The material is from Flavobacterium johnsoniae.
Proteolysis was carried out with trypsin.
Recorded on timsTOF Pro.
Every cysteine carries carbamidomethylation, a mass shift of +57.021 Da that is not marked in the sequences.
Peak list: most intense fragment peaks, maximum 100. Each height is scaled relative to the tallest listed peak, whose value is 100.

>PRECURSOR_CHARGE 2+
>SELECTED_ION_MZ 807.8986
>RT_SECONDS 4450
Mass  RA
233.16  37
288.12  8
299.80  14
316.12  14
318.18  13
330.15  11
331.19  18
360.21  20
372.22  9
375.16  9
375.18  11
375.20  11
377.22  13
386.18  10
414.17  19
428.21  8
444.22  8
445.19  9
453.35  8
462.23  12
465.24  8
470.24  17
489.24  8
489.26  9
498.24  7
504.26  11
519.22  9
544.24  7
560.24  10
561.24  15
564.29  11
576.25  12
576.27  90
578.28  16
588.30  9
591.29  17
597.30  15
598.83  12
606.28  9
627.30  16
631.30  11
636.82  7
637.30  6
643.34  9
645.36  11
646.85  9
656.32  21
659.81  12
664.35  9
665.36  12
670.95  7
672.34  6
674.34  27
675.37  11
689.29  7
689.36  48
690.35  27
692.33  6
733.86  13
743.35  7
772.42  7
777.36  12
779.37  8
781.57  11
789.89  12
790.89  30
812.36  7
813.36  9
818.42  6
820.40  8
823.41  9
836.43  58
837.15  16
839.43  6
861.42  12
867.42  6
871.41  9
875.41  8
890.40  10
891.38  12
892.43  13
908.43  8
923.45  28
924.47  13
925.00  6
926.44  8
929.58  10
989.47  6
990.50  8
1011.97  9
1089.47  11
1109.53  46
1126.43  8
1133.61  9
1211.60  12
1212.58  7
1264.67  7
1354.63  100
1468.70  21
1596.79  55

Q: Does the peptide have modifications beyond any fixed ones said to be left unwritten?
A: The answer is no.

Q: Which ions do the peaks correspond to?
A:
233.16  a2
318.18  b3
375.16  STW internal
375.20  y3
462.23  y8++
489.24  y4
576.27  y5
664.35  a6
672.34  y6-NH3
674.34  b6-H2O
689.36  y6
692.33  b6
779.37  b7
818.42  y7-H2O
836.43  y7
908.43  b8-H2O
923.45  y8
926.44  b8
1109.53  y9
1354.63  b12
1468.70  b13

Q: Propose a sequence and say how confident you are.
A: FIGSTWSFISNNNK (very high)